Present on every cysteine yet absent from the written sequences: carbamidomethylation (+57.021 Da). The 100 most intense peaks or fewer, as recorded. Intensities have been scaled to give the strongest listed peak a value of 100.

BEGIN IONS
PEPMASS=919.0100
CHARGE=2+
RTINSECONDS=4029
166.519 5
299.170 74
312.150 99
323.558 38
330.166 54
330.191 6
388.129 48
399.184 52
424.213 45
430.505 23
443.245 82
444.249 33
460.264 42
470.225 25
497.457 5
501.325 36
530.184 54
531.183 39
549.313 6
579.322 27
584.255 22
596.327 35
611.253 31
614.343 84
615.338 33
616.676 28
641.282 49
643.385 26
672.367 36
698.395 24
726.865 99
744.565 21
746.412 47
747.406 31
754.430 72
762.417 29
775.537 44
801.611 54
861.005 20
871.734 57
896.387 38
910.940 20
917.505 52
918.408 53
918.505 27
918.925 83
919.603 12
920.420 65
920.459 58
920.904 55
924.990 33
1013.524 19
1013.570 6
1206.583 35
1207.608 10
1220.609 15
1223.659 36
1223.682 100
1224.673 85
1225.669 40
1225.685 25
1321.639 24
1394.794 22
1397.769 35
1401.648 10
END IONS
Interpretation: DTIIK(+43.01)PLLVEPEGLEK (0.35)
Observed mass: 1836.005 Da
Fragment matches:
  672.367 y6
  1013.570 y9
  1223.682 y11
  1394.794 y12
  754.430 y13²⁺
  330.166 b3
  443.245 b4
  614.343 b5
  312.150 b3-H2O
  444.249 b4+i

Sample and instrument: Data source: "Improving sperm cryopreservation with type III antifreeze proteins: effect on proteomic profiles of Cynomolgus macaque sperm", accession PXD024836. Sample details: organism: Macaca fascicularis; material: sperm. Digested with trypsin. Recorded on timsTOF Pro.